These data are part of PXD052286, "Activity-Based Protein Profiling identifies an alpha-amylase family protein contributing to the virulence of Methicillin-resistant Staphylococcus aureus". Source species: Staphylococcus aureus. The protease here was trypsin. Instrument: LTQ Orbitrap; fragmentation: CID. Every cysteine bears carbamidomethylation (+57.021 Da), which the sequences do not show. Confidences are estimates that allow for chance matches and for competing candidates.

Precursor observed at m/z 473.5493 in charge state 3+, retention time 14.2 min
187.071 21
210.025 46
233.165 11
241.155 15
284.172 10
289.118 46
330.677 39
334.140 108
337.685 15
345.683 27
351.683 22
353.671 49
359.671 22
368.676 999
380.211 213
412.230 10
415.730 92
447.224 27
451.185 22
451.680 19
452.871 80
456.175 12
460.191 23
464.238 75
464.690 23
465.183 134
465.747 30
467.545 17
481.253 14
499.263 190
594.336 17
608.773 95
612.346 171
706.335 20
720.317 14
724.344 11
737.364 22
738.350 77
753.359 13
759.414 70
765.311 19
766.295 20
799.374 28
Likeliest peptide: TTWHQPNDYEK
Reliability: about even
Measured neutral mass: 1417.626 Da
Fragment annotation: precursor-H2O^3+ 467.545 | y9^2+ 608.773